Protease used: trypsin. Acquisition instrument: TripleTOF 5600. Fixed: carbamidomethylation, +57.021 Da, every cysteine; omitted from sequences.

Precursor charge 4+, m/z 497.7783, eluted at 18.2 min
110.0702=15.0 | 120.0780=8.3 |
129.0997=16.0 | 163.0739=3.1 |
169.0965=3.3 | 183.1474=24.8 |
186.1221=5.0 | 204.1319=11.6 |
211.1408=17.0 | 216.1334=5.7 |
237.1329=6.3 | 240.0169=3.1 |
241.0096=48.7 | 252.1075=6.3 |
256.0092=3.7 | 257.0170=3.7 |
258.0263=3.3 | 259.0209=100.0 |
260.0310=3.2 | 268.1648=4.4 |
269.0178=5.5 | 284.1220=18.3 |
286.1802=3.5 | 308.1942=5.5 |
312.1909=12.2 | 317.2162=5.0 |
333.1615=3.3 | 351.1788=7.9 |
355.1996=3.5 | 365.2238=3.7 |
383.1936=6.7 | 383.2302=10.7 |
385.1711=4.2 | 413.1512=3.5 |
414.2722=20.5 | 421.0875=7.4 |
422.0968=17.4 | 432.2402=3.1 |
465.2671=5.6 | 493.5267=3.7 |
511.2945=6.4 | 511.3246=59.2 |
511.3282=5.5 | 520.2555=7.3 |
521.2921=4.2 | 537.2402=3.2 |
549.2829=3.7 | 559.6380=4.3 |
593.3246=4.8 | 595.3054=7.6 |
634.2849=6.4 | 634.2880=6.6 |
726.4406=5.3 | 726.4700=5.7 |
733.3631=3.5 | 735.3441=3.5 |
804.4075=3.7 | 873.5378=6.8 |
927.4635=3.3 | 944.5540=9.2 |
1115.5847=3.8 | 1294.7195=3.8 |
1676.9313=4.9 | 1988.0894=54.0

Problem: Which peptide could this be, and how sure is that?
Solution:
* PLTPADVHNVAFSKPPIGK (prob. 0.99)

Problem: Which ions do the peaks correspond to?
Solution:
110.0702  imm H
120.0780  imm F
183.1474  a2+
186.1221  y2-H2O+
204.1319  y2+
211.1408  b2+
268.1648  internal PIG
284.1220  internal PAD
308.1942  internal PPI
312.1909  b3+
317.2162  y3+
383.1936  internal PADV
385.1711  internal TPAD
414.2722  y4+
432.2402  y12+++
465.2671  y13+++
493.5267  precursor-NH3++++
511.3246  y5+
549.2829  b11-H2O++
559.6380  y16+++
593.3246  y17+++
595.3054  b6+
634.2880  internal PADVHN
726.4406  y7+
927.4635  b9-H2O+
944.5540  y9+
1115.5847  b11+
1294.7195  y12+
1676.9313  y16+
1988.0894  precursor+

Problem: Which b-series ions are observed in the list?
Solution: b2, b3, b6 and b11.